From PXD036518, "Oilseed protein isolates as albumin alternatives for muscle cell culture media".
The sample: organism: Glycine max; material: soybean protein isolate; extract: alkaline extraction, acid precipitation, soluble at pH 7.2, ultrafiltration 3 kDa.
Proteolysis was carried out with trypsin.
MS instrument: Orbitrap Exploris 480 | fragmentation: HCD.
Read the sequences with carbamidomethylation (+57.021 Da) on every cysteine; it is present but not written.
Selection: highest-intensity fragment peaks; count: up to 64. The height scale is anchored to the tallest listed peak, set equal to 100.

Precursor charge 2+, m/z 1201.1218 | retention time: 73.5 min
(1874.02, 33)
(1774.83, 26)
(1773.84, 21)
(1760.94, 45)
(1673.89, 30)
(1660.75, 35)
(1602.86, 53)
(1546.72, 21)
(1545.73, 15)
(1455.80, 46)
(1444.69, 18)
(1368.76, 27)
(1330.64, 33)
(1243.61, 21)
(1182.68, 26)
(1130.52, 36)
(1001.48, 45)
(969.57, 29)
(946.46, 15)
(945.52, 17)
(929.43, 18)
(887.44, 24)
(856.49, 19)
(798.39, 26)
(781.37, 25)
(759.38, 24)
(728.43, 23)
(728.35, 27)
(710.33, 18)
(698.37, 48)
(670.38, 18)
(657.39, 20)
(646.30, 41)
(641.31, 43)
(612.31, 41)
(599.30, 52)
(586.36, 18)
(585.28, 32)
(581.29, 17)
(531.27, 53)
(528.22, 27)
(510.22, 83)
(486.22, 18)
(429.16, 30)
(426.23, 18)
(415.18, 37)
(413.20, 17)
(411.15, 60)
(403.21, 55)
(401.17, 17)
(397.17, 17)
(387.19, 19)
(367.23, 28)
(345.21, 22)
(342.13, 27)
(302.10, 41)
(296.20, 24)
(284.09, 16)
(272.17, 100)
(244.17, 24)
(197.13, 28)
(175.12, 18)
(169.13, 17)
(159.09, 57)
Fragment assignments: 244.17 is y2 +PK; 345.21 is y3 +T; 586.36 is y5 +LQ; 657.39 is y6 +A; 728.43 is y7 +A; 856.49 is y8 +Q; 969.57 is y9 +L; 1182.68 is y11 +NV; 1368.76 is y12 +W; 1455.80 is y13 +S; 1602.86 is y14 +F; 1673.89 is y15 +A; 1760.94 is y16 +S; 1874.02 is y17 +L; 342.13 is b3 +DPE; 429.16 is b4 +S; 528.22 is b5 +V; 641.31 is b6 +L; 728.35 is b7 +S; 946.46 is b9 +AF; 411.15 is b4-H2O; 510.22 is b5-H2O; 710.33 is b7-H2O; 781.37 is b8-H2O; 401.17 is a4; 413.20 is int(PESV); 159.09 is immonium W
Proposed sequence: DPESVLSAFSWNVLQAALQTPK - 0.99
Calculated mass: 2400.2325 Da
Intensity explained: 43%
Measured neutral mass: 2400.229 Da
Stretches of unproven order: D1-E3, N12-V13, L18-Q19, P21-K22